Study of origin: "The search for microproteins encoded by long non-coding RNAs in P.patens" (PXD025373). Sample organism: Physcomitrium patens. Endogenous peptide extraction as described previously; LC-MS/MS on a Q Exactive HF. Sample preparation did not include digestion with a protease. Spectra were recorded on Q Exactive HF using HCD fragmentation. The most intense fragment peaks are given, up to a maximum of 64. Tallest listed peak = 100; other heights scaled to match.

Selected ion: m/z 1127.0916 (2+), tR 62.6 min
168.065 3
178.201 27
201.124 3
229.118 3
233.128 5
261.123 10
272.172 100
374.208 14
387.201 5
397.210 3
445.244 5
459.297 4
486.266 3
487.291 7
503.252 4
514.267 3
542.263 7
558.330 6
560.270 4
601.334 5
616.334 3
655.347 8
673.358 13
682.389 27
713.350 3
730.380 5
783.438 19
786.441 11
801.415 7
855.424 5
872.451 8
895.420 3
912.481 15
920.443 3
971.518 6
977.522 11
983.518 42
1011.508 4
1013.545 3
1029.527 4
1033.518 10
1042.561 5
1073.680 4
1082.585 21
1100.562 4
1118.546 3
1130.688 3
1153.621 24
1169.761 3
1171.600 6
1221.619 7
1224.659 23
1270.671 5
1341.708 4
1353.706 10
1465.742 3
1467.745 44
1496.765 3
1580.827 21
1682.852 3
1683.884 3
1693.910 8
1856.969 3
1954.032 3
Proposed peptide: EVAPYLINEAAVAETPVVDPR
Confidence: 99%
Alternatives: n/a
Mods: none; Calculated monoisotopic mass: 2252.1689 Da; Mass error: -0.1 ppm; Backbone bonds with an ion: 17 of 20; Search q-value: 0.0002; Residues whose order the peaks leave open: E1-V2, P16-V17, P20-R21
Annotated peaks: y2 272.172; y3 387.201; y4 486.266; y6 682.389; y7 783.438; y8 912.481; y9 983.518; y10 1082.585; y11 1153.621; y12 1224.659; y13 1353.706; y14 1467.745; y15 1580.827; y16 1693.910; y17 1856.969; y18 1954.032; y18^2 977.522; b2 229.118; b4 397.210; b5 560.270; b6 673.358; b7 786.441; b9 1029.527; b10 1100.562; b11 1171.600; b12 1270.671; b13 1341.708; b5-18 542.263; b6-18 655.347; b9-18 1011.508; a2 201.124; int PY-28 233.128; int PY 261.123; int PYL 374.208; int APYL 445.244; int PYLI 487.291; int PYLIN 601.334; int PYLINE 730.380